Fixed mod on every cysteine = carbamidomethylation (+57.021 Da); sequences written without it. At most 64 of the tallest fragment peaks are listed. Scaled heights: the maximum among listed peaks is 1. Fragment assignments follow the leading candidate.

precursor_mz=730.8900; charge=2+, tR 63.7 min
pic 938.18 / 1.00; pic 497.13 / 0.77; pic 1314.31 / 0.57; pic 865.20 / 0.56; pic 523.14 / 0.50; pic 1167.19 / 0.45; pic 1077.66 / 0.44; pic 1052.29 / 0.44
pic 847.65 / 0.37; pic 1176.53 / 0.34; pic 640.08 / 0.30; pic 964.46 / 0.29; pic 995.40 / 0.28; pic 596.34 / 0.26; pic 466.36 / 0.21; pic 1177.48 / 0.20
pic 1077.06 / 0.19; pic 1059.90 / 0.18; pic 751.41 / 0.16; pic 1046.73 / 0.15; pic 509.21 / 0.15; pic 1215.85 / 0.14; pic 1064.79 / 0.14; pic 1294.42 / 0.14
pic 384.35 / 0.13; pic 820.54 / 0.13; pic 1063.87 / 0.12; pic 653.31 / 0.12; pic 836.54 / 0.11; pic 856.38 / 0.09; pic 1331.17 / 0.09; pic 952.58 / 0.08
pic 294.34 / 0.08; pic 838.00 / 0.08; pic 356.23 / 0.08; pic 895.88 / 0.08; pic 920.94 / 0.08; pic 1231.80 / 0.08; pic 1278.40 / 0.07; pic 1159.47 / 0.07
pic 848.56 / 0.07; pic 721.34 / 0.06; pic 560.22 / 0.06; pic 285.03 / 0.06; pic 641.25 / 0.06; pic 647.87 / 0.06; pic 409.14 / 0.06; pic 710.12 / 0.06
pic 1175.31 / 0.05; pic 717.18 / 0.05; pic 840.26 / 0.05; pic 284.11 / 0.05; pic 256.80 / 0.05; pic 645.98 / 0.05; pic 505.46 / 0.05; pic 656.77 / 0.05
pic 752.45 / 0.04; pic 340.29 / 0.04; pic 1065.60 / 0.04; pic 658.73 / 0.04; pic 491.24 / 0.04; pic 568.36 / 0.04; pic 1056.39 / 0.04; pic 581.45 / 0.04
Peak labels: 409.14 is y3; 523.14 is y5; 751.41 is y7; 865.20 is y8; 964.46 is y9; 1077.66 is y10; 1176.53 is y11; 285.03 is b3; 497.13 is b5; 596.34 is b6; 710.12 is b7; 938.18 is b9; 995.40 is b10; 1052.29 is b11; 1167.19 is b12; 1314.31 is b13; 1159.47 is y11-NH3; 356.23 is a4; 568.36 is a6; 752.45 is y7 M+1; 1177.48 is y11 M+1
Candidates, best first:
  [+43.0058]-GALVIVNDLGGDFK (confidence 0.90)
PTMs: carbamylation on the N-terminus
Elemental formula: C65H105N17O21
Precursor mass error: -1.1 ppm
Share of listed intensity explained: 61%
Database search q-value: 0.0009
Protein: Peroxisomal multifunctional enzyme type 2 (Hsd17b4, P51660)
Organism: Mus musculus
Observed mass: 1459.765 Da
Residues whose order the peaks leave open: G1-L3, D8-L9

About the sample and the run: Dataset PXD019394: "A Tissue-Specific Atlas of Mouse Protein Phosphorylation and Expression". Sampled organism(s): Mus musculus. Protein cleavage by trypsin. Instrument: LTQ Orbitrap; fragmentation: CID. Fragment masses are of low resolution, good to about 0.5 m/z.